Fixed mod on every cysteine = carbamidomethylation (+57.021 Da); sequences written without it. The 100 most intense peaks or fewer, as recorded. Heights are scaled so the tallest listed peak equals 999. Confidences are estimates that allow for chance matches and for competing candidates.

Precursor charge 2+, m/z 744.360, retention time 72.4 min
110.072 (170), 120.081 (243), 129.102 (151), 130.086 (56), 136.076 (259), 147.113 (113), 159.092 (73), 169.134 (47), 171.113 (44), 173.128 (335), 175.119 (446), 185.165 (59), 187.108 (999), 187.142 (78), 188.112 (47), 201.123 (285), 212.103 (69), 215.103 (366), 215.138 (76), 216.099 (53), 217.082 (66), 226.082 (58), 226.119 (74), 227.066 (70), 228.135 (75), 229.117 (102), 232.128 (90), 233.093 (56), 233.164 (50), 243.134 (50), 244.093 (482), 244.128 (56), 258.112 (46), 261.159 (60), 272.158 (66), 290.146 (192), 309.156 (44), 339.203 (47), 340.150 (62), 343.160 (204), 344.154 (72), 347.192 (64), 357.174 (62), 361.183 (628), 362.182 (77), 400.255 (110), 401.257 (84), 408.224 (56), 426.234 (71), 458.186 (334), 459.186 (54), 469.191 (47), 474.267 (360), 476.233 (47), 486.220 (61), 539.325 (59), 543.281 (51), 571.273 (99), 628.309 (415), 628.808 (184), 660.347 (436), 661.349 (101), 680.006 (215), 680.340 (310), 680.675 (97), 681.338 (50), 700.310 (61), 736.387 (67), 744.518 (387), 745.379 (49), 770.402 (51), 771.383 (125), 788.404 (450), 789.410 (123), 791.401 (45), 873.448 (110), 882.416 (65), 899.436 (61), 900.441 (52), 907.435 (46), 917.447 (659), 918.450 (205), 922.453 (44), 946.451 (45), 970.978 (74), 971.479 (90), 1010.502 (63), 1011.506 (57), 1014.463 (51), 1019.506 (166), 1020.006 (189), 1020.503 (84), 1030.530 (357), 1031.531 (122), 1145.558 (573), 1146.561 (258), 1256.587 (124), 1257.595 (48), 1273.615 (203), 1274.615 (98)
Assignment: DVQDLEQWIADR
Assignment confidence: secure, 99%
Alternatives: n/a
PTMs: none | Matched intensity: 64% | Order not fixed by the main ion series: D1-V2
Ions assigned: y1 = 175.119, y2 = 290.146, y3 = 361.183, y4 = 474.267, y5 = 660.347, y6 = 788.404, y7 = 917.447, y8 = 1030.530, y9 = 1145.558, y10 = 1273.615, b2 = 215.103, b3 = 343.160, b4 = 458.186, b5 = 571.273, b6 = 700.310, y3-NH3 = 344.154, y6-NH3 = 771.383, y7-H2O = 899.436, y10-NH3 = 1256.587, y10-H2O 2+ = 628.309, a2 = 187.108, internal-DL-CO = 201.123, internal-LE-CO = 215.138, internal-QD-CO = 216.099, internal-VQ = 228.135, internal-DL = 229.117, internal-LE = 243.134, internal-QD = 244.093, internal-QDL = 357.174, internal-QDLE = 486.220, immonium W = 159.092, a2 isotope = 188.112, b4 isotope = 459.186, y10-H2O 2+ isotope = 628.808, y5 isotope = 661.349, y6 isotope = 789.410, y7-H2O isotope = 900.441, y7 isotope = 918.450, y8 isotope = 1031.531, y9 isotope = 1146.561, y10-NH3 isotope = 1257.595, y10 isotope = 1274.615

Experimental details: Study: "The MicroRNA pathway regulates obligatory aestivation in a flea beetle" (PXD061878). The sample was taken from Psylliodes chrysocephalus. Experimental condition: material: whole body, adult females (pool of 4). The digest was prepared with trypsin. Instrument used: Q Exactive. Fragmentation used: HCD.